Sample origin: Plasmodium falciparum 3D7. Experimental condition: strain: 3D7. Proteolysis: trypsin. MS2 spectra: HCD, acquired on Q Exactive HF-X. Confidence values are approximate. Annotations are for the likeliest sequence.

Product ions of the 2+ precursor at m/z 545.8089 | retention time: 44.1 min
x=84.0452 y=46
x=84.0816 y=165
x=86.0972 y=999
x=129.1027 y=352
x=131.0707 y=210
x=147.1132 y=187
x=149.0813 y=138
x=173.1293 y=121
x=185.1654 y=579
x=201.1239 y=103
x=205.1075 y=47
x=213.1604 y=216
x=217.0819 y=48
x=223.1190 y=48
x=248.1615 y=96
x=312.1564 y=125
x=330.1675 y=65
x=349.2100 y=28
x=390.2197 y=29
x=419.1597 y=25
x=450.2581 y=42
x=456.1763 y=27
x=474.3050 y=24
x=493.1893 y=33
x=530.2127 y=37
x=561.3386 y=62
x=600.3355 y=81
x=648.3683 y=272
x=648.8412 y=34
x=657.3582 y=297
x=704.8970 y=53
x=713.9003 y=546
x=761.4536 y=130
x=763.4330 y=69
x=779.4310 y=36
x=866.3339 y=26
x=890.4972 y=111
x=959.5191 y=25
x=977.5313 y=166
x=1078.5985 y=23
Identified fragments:
y4 474.3050
y5 +S 561.3386
y6 +S 648.3683
y7 +I 761.4536
y8 +E 890.4972
y9 +S 977.5313
b2 +IS 201.1239
b3 +E 330.1675
y9-18 959.5191
b3-18 312.1564
a2 173.1293
imm(E-18) 84.0452
imm(L/I) 86.0972
Peptide candidates:
  ISEISSSLVR - 99%
Molecular formula: C46H83N13O17
Calculated monoisotopic mass: 1089.6030 Da
Precursor error: +0.2 ppm
Explained intensity: 39%
Cleavages seen: 6 of 9
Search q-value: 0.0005
Source protein: 60S ribosomal protein L18a (PF3D7_1341200, Q8IDS6)
Residues: 135-144
Protein's organism: Plasmodium falciparum
Precursor neutral mass: 1089.603 Da